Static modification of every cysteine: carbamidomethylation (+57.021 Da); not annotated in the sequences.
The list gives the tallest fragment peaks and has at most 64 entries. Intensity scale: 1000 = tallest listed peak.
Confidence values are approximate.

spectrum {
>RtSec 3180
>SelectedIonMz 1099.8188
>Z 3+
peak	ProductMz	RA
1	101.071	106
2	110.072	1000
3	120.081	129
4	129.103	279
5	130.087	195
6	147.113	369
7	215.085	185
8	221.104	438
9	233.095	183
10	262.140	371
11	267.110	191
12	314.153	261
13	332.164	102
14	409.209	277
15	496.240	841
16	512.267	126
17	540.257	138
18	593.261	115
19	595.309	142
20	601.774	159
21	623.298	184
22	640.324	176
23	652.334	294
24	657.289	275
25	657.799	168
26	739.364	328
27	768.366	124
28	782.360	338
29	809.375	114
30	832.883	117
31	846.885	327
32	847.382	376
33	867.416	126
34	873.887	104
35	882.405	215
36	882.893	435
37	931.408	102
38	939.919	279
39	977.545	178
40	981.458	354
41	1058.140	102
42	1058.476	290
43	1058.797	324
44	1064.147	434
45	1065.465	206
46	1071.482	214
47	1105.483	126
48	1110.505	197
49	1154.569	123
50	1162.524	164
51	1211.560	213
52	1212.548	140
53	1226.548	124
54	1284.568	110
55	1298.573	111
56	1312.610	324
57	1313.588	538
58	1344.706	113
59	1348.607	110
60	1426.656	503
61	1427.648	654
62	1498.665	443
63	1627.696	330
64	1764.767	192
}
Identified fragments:
| m/z | ion |
|---|---|
| 147.113 | y1+ +K |
| 262.140 | y2+ +D |
| 409.209 | y3+ +F |
| 496.240 | y4+ +S |
| 595.309 | y5+ +V |
| 652.334 | y6+ +G |
| 739.364 | y7+ +S |
| 867.416 | y8+ +Q |
| 981.458 | y9+ +N |
| 1110.505 | y10+ +E |
| 1211.560 | y11+ +T |
| 1312.610 | y12+ +T |
| 1498.665 | y14+ +AD |
| 1627.696 | y15+ +E |
| 1764.767 | y16+ +H |
| 882.893 | y16++ |
| 1284.568 | y22++ |
| 129.103 | y1-H2O+ |
| 130.087 | y1-NH3+ |
| 873.887 | y16-H2O++ |
| 267.110 | internal-HE |
| 101.071 | immonium Q |
| 110.072 | immonium H |
| 120.081 | immonium F |
Shortlist:
- [Carbamyl]-MTVAHM[Oxidation]WFDNQIHEADTTENQSGVSFDK 0.55
- [Carbamyl]-M[Oxidation]TVAHMWFDNQIHEADTTENQSGVSFDK 0.35
The peaks do not settle the modification site.

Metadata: Taxon: Homo sapiens. Sample details: material: liver tissue; method: LC-MS/MS, Q Exactive HF. Cleavage enzyme: trypsin. The experiment used HCD for fragmentation.